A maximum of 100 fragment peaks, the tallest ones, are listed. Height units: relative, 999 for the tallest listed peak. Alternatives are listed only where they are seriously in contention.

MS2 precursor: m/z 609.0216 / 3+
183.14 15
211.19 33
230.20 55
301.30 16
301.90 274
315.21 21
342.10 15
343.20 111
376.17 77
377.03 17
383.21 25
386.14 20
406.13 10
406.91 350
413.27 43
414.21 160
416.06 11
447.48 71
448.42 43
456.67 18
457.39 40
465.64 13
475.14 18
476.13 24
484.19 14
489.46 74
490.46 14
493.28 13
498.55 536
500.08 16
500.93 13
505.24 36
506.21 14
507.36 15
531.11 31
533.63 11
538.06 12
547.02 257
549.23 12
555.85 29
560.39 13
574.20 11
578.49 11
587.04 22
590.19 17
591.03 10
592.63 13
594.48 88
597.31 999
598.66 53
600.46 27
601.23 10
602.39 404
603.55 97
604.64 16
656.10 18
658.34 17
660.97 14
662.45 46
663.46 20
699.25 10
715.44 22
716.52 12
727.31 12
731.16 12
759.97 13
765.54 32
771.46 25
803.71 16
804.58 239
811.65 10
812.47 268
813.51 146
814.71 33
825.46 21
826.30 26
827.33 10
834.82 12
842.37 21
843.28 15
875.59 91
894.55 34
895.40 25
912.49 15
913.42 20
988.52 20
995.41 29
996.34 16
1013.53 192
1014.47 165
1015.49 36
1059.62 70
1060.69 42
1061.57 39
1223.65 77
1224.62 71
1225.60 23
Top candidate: [TMT6plex]-YGVIYSTPLPEK[TMT6plex]
Confidence: 99%
Other contenders: none found
Mods: a TMT 6/10/11-plex tag on the N-terminus and a TMT 6/10/11-plex tag on K12; Formula: C81[13C]8H139N15[15N]2O23; Theoretical neutral mass: 1824.0439 Da; Explained intensity: 48%; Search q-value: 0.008; From protein: Krueppel-like factor 3 (KLF3, P57682); Position in protein: 34-45; Precursor neutral mass: 1824.043 Da; Residues whose order the peaks leave open: Y1-I4
Fragment assignments: y1 at 376.17, y2 at 505.24, y3 at 602.39, y3++ at 301.90, y4 at 715.44, y5 at 812.47, y5++ at 406.91, y6++ at 457.39, b4 at 662.45, b5 at 825.46, b7 at 1013.53, b8++ at 555.85, b9 at 1223.65, b6-H2O at 894.55, b7-H2O++ at 498.55, b8-H2O++ at 547.02, y1 13C at 377.03, y2 13C at 506.21, y3 13C at 603.55, b4 13C at 663.46, y4 13C at 716.52, y5 13C at 813.51, b6-H2O 13C at 895.40, b9 13C at 1224.62

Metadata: The material is from Homo sapiens. Recorded for this sample: material: nuclear lysate; extract: streptavidin enrichment of biotin-tagged chromatin proteins. Protease: trypsin. The mass spectrometer used was LTQ Orbitrap, with CID as the fragmentation method. MS2 resolution: low (0.5 m/z tolerance).